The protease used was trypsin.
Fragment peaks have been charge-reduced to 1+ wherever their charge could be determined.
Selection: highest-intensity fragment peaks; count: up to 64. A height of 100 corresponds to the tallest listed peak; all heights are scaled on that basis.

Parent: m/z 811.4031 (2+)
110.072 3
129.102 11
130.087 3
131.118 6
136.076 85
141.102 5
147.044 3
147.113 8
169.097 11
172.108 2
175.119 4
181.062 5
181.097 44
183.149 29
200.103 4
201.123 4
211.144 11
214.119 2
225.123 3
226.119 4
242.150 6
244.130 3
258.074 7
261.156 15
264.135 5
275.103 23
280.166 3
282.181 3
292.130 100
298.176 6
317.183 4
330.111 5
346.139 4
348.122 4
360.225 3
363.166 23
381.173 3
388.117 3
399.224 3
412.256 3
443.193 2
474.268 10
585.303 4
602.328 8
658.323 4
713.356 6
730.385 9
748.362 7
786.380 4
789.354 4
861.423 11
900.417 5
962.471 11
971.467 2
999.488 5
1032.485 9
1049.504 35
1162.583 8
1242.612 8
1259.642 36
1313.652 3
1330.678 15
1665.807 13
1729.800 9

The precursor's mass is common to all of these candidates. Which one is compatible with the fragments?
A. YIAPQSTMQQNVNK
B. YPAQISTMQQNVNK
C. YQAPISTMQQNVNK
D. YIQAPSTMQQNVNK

C

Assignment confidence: 99%
Peak identities:
* 292.130 = b2
* 136.076 = immonium Y
* 1259.642 = y11
* 1049.504 = y9
* 183.149 = internal PI-CO
* 363.166 = b3
* 275.103 = b2-NH3
* 1330.678 = y12
* 261.156 = y2
* 129.102 = y1-H2O
* 169.097 = internal AP
* 962.471 = y8
* 211.144 = internal PI
* 861.423 = y7
* 474.268 = y4
* 1032.485 = y9-NH3
* 730.385 = y6
* 1162.583 = y10
* 1242.612 = y11-NH3
* 147.113 = y1
* 602.328 = y5
* 713.356 = y6-NH3
* 298.176 = internal PIS
* 264.135 = a2
* 141.102 = internal AP-CO
* 658.323 = internal PISTMQ
* 585.303 = y5-NH3
* 200.103 = internal QA
* 201.123 = internal IS
* 346.139 = b3-NH3
* 244.130 = y2-NH3
* 130.087 = y1-NH3
* 282.181 = internal API
* 399.224 = internal PIST
* 360.225 = y3
* 280.166 = internal PIS-H2O
* 1313.652 = y12-NH3
* 172.108 = internal QA-CO
* 443.193 = b4-NH3
* 214.119 = internal NV